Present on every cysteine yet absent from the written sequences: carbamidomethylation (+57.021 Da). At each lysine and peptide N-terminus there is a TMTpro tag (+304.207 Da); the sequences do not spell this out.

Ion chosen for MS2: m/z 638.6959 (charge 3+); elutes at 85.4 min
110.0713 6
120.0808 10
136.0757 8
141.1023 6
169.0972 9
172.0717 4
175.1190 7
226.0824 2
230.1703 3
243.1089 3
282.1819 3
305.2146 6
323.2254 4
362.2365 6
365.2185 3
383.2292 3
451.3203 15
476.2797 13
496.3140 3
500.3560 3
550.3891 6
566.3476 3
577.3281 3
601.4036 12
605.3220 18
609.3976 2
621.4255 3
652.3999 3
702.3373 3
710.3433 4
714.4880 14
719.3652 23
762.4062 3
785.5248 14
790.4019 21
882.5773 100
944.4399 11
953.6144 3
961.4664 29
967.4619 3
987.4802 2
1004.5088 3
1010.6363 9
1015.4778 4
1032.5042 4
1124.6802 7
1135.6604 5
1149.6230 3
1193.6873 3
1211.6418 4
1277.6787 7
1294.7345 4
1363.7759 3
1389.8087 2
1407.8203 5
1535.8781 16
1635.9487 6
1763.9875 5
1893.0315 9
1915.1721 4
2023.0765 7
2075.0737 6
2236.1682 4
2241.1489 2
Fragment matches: y(1) +R at 175.12 | y(4) +LLV at 500.36 | y(5) +T at 601.40 | y(6) +I at 714.49 | y(7) +A at 785.52 | y(8) +P at 882.58 | y(9) +A at 953.61 | y(10) +G at 1010.64 | y(11) +N at 1124.68 | b(1) +G at 362.24 | b(2) +N at 476.28 | b(3) +E at 605.32 | b(4) +N at 719.37 | b(5) +A at 790.40 | b(7) +NG at 961.47 | b(8) +A at 1032.50 | b(4)-NH3 at 702.34 | b(7)-NH3 at 944.44 | b(8)-NH3 at 1015.48 | a(3) at 577.33 | a(5) at 762.41 | a(8) at 1004.51 | int. AP-CO at 141.10 | int. AP at 169.10 | int. NG at 172.07 | int. ANG at 243.11 | int. PAI at 282.18 | int. PAIT at 383.23 | int. PAITL at 496.31 | int. PAITLL at 609.40 | intact tag at 305.21
Call: GNENANGAPAITLLVR (almost certain)
Calculated mass: 1913.0655 Da
Precursor error: +0.2 ppm
Cleavages seen: 13 of 15
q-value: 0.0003
Source protein: FACT complex subunit (Supt16h, D4A4J0)
Position in protein: 93-108
Species: Rattus norvegicus
Measured neutral mass: 1913.066 Da
Order not fixed by the main ion series: L13-V15

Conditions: The sample under study is from Rattus norvegicus. Conditions of this sample: material: hippocampus; time: young adult (8 weeks old at start); tmt mix: ethanol gavage and water gavage rats; fraction: 4. The peptides result from digestion with trypsin. The measurements were made on Q Exactive HF.